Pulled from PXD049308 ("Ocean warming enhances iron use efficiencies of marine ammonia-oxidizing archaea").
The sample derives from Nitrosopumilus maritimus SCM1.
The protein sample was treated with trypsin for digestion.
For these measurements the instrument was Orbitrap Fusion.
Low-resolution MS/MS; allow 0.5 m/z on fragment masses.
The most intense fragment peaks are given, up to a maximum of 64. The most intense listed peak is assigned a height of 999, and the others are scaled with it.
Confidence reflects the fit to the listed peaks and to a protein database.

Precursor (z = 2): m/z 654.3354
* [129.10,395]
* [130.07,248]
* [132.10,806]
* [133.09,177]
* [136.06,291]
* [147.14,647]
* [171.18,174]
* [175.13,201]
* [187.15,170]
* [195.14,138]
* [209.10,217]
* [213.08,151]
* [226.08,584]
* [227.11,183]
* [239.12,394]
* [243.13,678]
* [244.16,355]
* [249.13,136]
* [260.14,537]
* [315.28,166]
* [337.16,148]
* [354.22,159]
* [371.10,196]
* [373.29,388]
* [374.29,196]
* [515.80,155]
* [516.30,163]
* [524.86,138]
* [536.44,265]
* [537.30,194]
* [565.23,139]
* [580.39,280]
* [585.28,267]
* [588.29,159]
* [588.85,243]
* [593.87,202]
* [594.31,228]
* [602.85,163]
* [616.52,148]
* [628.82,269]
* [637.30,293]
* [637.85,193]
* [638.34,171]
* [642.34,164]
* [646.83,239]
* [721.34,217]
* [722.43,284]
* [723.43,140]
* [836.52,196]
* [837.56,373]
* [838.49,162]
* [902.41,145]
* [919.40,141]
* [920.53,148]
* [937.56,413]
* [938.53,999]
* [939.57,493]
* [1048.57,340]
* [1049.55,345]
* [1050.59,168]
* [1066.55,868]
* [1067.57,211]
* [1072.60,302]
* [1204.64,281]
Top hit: NQQTDNAYLIK (near certain, 99%)
Mods: none; Theoretical neutral mass: 1306.6517 Da; Intensity explained: 30%; Protein match: Methyltransferase type 12 (Nmar_0106, A9A145)
Ion assignments: 243.13 is b2, 147.14 is y1, 226.08 is b2-NH3, 260.14 is y2, 937.56 is y8, 129.10 is y1-H2O, 373.29 is y3, 1048.57 is b9, 136.06 is Y immonium, 536.44 is y4, 721.34 is y6, 371.10 is b3, 836.52 is y7, 354.22 is b3-NH3, 920.53 is y8-NH3